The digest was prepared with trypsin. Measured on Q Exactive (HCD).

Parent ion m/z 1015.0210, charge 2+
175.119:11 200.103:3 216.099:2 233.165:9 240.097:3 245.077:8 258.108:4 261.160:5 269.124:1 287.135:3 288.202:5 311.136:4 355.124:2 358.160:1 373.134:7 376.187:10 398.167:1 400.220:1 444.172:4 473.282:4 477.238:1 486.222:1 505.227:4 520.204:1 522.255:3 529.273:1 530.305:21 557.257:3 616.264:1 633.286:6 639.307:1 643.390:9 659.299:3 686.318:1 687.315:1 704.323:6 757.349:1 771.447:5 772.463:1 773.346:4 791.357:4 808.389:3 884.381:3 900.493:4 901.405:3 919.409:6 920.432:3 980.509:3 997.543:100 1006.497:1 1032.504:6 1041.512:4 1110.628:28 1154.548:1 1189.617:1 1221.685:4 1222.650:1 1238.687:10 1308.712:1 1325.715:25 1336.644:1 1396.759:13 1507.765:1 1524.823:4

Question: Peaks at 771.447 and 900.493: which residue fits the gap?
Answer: The gap is 129.046, which matches glutamate (E), residue mass 129.043.

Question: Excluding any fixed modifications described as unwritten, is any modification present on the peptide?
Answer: The answer is no.

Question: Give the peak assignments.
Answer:
m/z 175.119: y1
m/z 288.202: y2
m/z 473.282: y4
m/z 530.305: y5
m/z 643.390: y6
m/z 771.447: y7
m/z 900.493: y8
m/z 997.543: y9
m/z 1110.628: y10
m/z 1238.687: y11
m/z 1325.715: y12
m/z 1396.759: y13
m/z 1524.823: y14
m/z 261.160: b2
m/z 376.187: b3
m/z 505.227: b4
m/z 633.286: b5
m/z 704.323: b6
m/z 791.357: b7
m/z 919.409: b8
m/z 1032.504: b9
m/z 980.509: y9-NH3
m/z 616.264: b5-NH3
m/z 686.318: b6-H2O
m/z 773.346: b7-H2O
m/z 901.405: b8-H2O
m/z 233.165: a2
m/z 477.238: a4
m/z 1006.497: parent-NH3++
m/z 200.103: internal-QA
m/z 216.099: internal-SQ
m/z 240.097: internal-EQ-H2O
m/z 245.077: internal-DE
m/z 258.108: internal-EQ
m/z 269.124: internal-QAS-H2O
m/z 287.135: internal-QAS
m/z 355.124: internal-DEQ-H2O
m/z 358.160: internal-LDE
m/z 373.134: internal-DEQ
m/z 400.220: internal-ASQL
m/z 444.172: internal-DEQA
m/z 486.222: internal-LDEQ

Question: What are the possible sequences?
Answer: {"FLDEQASQLPEQLGGQIR": "high"}

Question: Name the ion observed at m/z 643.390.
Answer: Peak at m/z 643.390, assigned y6: the last 6 residues (LGGQIR), charge 1+.